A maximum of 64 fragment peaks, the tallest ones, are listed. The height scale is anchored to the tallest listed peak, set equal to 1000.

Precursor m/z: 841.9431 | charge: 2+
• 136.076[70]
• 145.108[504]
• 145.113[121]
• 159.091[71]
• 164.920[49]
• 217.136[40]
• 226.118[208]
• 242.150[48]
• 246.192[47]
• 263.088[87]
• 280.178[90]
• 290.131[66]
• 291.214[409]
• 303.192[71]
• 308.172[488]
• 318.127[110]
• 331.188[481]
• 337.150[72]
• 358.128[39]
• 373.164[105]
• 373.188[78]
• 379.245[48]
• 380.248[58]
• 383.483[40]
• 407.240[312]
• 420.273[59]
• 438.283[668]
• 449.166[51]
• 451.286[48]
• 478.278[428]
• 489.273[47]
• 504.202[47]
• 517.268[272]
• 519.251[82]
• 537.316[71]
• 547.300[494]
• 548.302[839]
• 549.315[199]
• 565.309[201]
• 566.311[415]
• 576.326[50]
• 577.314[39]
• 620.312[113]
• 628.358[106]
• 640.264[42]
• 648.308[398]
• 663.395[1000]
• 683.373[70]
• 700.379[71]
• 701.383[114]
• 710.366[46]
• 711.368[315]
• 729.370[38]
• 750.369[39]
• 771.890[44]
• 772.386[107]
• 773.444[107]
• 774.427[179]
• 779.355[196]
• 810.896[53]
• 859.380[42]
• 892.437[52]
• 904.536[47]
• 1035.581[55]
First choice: (itraq4)-WWMMLQPQFK(itraq4) (confidence 99%)
Modifications: an iTRAQ 4-plex tag on the N-terminus and an iTRAQ 4-plex tag on K10
Elemental formula: C76[13C]6H119N17[15N]2O15S2
Monoisotopic mass: 1681.8716 Da
Intensity explained: 45%
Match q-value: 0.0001
Protein: CMP-N-acetylneuraminate-beta-galactosamide-alpha-2,3-sialyltransferase 2 (St3gal2, Q11204)
Position in protein: 111-120
Taxon: Mus musculus
Precursor neutral mass: 1681.872 Da
Stretches of unproven order: P7-Q8
Matched peaks:
- y4, 663.395
- y2, 438.283
- tag ion, 145.108
- b1, 331.188
- y1, 291.214
- b3, 648.308
- b2, 517.268
- y3-NH3, 549.315
- b4, 779.355
- y5-NH3, 774.427
- a3, 620.312
- internal MLQ, 373.188
- immonium W, 159.091
- a1, 303.192
- y2-H2O, 420.273
- y7, 1035.581
- b5, 892.437
- internal WMM, 449.166
- a2, 489.273
- y6, 904.536

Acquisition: organism=Mus musculus. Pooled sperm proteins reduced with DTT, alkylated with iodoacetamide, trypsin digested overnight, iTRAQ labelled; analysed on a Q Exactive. The sample: material: sperm; itraq mix: Cmtm4 knockout and wild type. The proteins had been digested by trypsin. Source instrument: Q Exactive.